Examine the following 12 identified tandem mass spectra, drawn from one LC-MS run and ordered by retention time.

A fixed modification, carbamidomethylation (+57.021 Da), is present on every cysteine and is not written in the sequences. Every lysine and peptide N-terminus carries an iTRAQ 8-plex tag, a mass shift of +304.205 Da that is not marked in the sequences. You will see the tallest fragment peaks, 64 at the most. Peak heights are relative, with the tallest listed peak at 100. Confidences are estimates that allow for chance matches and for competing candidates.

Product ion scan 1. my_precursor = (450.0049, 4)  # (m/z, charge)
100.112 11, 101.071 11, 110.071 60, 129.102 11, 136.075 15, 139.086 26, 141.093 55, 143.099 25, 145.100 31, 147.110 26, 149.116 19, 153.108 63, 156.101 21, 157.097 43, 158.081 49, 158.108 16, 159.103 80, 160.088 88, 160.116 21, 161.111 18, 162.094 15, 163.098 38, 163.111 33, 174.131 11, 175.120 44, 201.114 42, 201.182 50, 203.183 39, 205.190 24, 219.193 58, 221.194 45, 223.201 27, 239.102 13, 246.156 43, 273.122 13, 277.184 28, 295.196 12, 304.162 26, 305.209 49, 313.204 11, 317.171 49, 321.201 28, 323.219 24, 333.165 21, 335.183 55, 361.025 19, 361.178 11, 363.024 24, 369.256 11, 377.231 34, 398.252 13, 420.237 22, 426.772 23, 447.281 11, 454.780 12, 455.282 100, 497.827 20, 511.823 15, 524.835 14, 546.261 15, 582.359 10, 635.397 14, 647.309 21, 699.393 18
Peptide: DKGIQTGQDAR
Chance of being right: 99%
Formula: C61[13C]14H129N23[15N]2O25 | Explained intensity: 19% | Measured neutral mass: 1795.990 Da
Peak annotations: 101.07: Imm-Q | 175.12: y1 | 246.16: y2 | 305.21: whole tag | 361.18: y3 | 420.24: b1 | 426.77: b2^2 | 455.28: b3^2 | 511.82: b4^2 | 546.26: y5 | 647.31: y6

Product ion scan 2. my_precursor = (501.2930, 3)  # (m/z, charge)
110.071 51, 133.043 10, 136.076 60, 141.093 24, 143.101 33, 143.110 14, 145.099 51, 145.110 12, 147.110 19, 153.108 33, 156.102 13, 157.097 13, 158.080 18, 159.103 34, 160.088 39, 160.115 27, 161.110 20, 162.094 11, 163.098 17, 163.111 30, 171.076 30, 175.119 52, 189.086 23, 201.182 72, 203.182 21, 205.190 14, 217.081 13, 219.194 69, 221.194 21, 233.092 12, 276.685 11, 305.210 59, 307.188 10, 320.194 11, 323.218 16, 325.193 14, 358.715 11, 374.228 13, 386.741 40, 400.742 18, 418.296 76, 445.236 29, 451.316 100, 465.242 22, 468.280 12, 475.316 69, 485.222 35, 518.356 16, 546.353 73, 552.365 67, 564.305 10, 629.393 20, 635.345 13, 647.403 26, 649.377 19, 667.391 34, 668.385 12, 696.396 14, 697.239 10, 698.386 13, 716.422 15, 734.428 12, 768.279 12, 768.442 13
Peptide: IGATSTDTK
Chance of being right: 99%
Formula: C50[13C]14H112N16[15N]2O22 | Explained intensity: 35% | Protein: Putative laminin A chain (C7M84_011963, A0A423T016) | Organism: Penaeus vannamei | Measured neutral mass: 1500.857 Da
Peak annotations: 276.69: y2^2 | 305.21: whole tag | 325.19: y3-H2O^2 | 418.30: b1 | 451.32: y1 | 475.32: b2 | 518.36: a3 | 546.35: b3 | 552.37: y2 | 629.39: b4-H2O | 647.40: b4 | 649.38: y3-H2O | 667.39: y3 | 716.42: b5-H2O | 734.43: b5 | 768.44: y4

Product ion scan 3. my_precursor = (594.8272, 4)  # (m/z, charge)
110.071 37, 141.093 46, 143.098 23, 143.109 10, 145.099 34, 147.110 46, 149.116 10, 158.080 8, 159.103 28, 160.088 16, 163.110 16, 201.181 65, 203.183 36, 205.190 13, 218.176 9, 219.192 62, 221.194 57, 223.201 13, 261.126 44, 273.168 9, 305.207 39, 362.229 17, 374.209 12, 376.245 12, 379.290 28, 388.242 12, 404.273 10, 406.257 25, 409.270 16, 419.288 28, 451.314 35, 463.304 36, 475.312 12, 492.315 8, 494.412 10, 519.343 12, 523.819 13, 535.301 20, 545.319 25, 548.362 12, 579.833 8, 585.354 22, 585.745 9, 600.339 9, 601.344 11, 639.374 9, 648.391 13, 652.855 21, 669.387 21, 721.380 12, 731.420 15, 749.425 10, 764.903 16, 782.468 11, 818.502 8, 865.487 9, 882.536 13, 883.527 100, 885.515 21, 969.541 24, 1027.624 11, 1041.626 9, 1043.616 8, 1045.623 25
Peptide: TELTVSHDFSHPNRK
Chance of being right: 99%
Formula: C90[13C]14H166N30[15N]2O31 | Explained intensity: 15% | Measured neutral mass: 2375.280 Da
Peak annotations: 110.07: Imm-H | 406.26: b1 | 451.31: y1 | 535.30: b2 | 648.39: b3 | 652.86: y8^2 | 721.38: y9^2 | 731.42: b4-H2O | 749.43: b4 | 764.90: y10^2 | 818.50: y4

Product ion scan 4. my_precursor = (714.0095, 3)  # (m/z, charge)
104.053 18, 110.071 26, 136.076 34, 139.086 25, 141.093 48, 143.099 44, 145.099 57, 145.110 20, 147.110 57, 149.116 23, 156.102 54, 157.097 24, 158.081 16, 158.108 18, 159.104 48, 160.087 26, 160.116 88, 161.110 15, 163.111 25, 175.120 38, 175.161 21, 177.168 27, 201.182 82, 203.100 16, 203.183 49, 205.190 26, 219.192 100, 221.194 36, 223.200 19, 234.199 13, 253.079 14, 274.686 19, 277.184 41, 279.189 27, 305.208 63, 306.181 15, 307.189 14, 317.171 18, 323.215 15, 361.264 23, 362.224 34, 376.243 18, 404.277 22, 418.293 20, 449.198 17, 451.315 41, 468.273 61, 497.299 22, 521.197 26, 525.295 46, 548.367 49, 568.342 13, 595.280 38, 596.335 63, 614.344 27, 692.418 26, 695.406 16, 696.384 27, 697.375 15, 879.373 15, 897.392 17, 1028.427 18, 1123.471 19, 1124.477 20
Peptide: NM(ox)DDTMEQYGSPK
Chance of being right: 90%
Formula: C75[13C]14H142N22[15N]2O32S2 | Explained intensity: 15% | Measured neutral mass: 2139.007 Da
Peak annotations: 104.05: Imm-M | 136.08: Imm-Y | 274.69: y2^2 | 305.21: whole tag | 451.32: y1 | 548.37: y2 | 692.42: y4 | 879.37: b5-H2O | 897.39: b5 | 1028.43: b6

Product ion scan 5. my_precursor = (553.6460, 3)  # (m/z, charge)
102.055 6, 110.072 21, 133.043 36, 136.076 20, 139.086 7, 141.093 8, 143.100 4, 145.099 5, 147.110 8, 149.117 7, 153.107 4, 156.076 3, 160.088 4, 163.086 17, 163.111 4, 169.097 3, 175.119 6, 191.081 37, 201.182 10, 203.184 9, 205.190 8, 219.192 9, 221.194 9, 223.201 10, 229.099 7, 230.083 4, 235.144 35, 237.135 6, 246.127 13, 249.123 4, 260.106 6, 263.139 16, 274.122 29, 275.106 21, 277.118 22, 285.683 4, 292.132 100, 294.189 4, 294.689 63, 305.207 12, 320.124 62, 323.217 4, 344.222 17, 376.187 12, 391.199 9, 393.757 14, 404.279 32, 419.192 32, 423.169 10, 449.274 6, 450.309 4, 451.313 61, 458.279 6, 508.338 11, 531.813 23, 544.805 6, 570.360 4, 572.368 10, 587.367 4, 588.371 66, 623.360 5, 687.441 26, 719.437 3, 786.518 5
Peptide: VPAFESTDGK
Chance of being right: 90%
Formula: C60[13C]14H119N17[15N]2O23 | Explained intensity: 12% | Protein: Elongation factor 1-gamma (C7M84_022687, A0A3R7NDA8) | Organism: Penaeus vannamei | Measured neutral mass: 1657.916 Da
Peak annotations: 102.06: Imm-E | 404.28: b1 | 451.31: y1 | 508.34: y2 | 572.37: b3 | 623.36: y3 | 719.44: b4

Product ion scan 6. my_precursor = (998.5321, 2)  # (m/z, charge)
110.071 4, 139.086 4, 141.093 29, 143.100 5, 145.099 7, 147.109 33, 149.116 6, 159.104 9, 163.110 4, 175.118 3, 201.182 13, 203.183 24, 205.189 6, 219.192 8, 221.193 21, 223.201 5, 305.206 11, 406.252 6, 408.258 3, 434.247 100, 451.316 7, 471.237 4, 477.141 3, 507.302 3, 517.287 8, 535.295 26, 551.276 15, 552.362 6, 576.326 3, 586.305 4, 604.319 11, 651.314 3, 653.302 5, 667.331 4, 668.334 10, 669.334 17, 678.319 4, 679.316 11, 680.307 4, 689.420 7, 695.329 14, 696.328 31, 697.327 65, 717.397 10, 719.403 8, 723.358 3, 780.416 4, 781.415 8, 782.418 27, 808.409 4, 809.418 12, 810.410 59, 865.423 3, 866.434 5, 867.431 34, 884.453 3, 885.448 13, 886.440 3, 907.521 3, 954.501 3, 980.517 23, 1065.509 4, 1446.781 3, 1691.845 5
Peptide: MDATVNELEHTK
Chance of being right: 90%
Formula: C71[13C]14H142N22[15N]2O28S | Explained intensity: 6% | Measured neutral mass: 1995.050 Da
Peak annotations: 110.07: Imm-H | 408.26: a1 | 451.32: y1 | 551.28: b2 | 552.36: y2 | 689.42: y3 | 723.36: b4 | 1065.51: b7

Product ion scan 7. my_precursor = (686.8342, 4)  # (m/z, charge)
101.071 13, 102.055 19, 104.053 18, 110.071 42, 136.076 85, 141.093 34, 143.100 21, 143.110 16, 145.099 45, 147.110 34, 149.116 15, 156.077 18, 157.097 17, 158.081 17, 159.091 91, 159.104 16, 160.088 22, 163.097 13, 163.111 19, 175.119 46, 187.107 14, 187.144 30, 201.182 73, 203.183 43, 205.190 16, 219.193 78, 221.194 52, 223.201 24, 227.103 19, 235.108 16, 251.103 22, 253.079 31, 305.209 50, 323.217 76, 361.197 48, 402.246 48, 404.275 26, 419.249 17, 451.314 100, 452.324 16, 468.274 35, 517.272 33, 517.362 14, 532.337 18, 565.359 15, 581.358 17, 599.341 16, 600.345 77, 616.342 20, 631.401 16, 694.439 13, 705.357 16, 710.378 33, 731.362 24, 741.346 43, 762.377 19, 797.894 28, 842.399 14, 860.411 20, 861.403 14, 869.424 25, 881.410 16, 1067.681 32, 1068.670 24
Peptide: YGGQFPSRPDNVDFEDVDGVAR
Chance of being right: 99%
Formula: C113[13C]7H178N33[15N]O40 | Explained intensity: 23% | Measured neutral mass: 2743.308 Da
Peak annotations: 101.07: Imm-Q | 102.06: Imm-E | 136.08: Imm-Y | 175.12: y1 | 402.25: y4 | 468.27: b1 | 517.27: y5 | 616.34: y6 | 705.36: b10^2 | 710.38: b4 | 731.36: y7 | 762.38: b11^2 | 842.40: y8-H2O | 860.41: y8 | 869.42: b13^2

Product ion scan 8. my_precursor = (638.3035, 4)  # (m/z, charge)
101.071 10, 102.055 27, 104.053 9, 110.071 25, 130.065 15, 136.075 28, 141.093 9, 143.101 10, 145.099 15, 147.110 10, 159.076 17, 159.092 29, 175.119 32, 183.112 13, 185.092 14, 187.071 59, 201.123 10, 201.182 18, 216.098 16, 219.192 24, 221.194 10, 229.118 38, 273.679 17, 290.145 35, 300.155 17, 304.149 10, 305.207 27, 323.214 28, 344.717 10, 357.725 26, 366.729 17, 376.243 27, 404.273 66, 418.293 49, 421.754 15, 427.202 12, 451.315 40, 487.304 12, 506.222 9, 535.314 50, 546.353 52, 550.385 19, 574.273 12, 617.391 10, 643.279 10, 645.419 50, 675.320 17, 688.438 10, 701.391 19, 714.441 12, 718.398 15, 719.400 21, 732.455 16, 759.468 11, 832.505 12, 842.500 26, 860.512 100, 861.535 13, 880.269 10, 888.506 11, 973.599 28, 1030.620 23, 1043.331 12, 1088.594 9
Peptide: AINDLEDHYGQEWTFHDR
Chance of being right: 90%
Formula: C106[13C]7H160N31[15N]O36 | Explained intensity: 19% | Measured neutral mass: 2549.185 Da
Peak annotations: 101.07: Imm-Q | 102.06: Imm-E | 110.07: Imm-H | 136.08: Imm-Y | 159.09: Imm-W | 175.12: y1 | 290.15: y2 | 376.24: b1 | 427.20: y3 | 574.27: y4 | 675.32: y5 | 718.40: b4

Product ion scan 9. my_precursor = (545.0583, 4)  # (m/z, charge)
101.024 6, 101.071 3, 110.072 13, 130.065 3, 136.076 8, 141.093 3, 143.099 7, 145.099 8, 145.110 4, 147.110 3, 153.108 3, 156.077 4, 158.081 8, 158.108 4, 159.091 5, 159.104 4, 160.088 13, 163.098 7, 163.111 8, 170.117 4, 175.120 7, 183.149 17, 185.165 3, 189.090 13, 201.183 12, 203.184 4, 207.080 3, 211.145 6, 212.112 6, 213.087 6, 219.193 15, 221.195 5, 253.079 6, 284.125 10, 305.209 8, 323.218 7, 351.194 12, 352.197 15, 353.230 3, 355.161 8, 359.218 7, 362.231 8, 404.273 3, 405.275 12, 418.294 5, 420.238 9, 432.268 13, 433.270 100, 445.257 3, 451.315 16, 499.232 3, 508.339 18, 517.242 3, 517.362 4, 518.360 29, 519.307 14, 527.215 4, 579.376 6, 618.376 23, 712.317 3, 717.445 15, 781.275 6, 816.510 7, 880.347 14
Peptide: DVVVVPDAALEDAAGK
Chance of being right: 99%
Formula: C82[13C]14H161N23[15N]2O31 | Explained intensity: 18% | Measured neutral mass: 2176.204 Da
Peak annotations: 420.24: b1 | 451.32: y1 | 508.34: y2 | 519.31: b2 | 579.38: y3 | 618.38: b3 | 717.45: b4 | 816.51: b5

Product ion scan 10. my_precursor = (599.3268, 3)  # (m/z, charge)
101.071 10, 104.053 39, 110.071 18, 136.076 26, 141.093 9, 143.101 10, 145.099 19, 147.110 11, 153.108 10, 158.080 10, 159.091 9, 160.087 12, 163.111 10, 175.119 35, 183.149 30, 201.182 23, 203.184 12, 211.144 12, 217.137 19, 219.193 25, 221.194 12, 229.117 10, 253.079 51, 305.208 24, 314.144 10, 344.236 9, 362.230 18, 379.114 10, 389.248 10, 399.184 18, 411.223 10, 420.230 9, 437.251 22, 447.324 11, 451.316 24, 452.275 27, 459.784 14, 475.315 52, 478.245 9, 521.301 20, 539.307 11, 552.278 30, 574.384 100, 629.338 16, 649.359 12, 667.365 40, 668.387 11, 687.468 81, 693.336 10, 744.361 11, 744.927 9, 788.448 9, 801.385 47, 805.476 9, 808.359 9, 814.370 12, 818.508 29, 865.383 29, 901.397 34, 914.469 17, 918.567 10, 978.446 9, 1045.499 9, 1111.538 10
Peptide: GIVIMIGDNTVM(ox)GR
Chance of being right: 99%
Formula: C69[13C]7H134N21[15N]O23S2 | Explained intensity: 40% | Measured neutral mass: 1794.959 Da
Peak annotations: 104.05: Imm-M | 175.12: y1 | 362.23: b1 | 447.32: a2 | 475.32: b2 | 478.25: y4 | 574.38: b3 | 629.34: y6-CH4SO | 687.47: b4 | 693.34: y6 | 744.36: y7-CH4SO | 801.39: y8-CH4SO | 808.36: y7 | 818.51: b5 | 865.38: y8 | 914.47: y9-CH4SO | 1045.50: y10-CH4SO

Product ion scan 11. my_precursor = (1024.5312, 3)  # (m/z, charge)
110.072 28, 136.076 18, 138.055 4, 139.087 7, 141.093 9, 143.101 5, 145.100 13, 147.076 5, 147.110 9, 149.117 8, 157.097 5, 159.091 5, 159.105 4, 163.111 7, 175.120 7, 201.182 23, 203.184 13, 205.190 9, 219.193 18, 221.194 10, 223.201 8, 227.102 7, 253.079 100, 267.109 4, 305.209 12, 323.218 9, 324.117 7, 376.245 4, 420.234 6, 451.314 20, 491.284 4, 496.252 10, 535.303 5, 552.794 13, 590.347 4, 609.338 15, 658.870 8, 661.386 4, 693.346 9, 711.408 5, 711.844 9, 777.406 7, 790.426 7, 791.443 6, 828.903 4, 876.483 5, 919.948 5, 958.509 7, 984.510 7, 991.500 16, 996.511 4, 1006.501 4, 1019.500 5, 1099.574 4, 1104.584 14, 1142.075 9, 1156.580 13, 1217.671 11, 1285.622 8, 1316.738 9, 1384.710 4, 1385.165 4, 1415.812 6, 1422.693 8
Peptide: TENQVDLLVVYAHEGGTTEMEK
Chance of being right: 99%
Formula: C119[13C]14H215N33[15N]2O45S | Explained intensity: 32% | Protein: Uncharacterized protein (C7M84_022289, A0A3R7MS62) | Organism: Penaeus vannamei | Measured neutral mass: 3070.572 Da
Peak annotations: 110.07: Imm-H | 136.08: Imm-Y | 451.31: y1 | 535.30: b2 | 711.41: y3 | 711.84: y10^2 | 777.41: b4 | 828.90: y12^2 | 876.48: b5 | 958.51: b14^2 | 984.51: y15^2 | 991.50: b6 | 1099.57: y7 | 1104.58: b7 | 1156.58: y8 | 1217.67: b8 | 1285.62: y9 | 1316.74: b9 | 1415.81: b10 | 1422.69: y10

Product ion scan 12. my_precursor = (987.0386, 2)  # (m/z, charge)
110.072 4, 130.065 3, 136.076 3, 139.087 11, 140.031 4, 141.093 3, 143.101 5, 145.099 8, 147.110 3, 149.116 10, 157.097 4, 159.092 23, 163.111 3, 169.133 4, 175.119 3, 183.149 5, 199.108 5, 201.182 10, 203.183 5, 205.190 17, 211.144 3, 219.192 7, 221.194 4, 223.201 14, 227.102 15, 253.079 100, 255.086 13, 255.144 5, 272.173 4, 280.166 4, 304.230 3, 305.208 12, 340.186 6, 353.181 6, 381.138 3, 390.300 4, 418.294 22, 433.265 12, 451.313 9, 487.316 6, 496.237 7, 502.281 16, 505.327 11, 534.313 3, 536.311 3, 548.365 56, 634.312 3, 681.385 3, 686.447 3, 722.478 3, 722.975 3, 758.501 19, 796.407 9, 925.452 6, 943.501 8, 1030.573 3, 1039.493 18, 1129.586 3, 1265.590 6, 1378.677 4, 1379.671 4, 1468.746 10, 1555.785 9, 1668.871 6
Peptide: LSPELADVVGADVMPR
Chance of being right: 90%
Formula: C79[13C]7H145N22[15N]O27S | Explained intensity: 17% | Protein: Activation factor subunit spp27 (C7M84_007448, A0A423TC50) | Organism: Penaeus vannamei | Measured neutral mass: 1972.063 Da
Peak annotations: 175.12: y1 | 255.14: y2-NH3 | 272.17: y2 | 390.30: a1 | 418.29: b1 | 487.32: b2-H2O | 502.28: y4 | 505.33: b2 | 943.50: y9 | 1030.57: b7 | 1129.59: y11 | 1468.75: y14 | 1555.79: y15

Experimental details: The sample was sourced from Penaeus vannamei. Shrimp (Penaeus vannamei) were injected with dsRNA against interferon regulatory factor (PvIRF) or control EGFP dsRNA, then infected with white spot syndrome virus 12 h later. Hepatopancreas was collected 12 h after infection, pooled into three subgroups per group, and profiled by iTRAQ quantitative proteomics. The sample: material: hepatopancreas; treatment: white spot syndrome virus infection; time: 12 h post infection. Digestion enzyme: trypsin. The mass spectrometer used for acquisition was Q Exactive HF.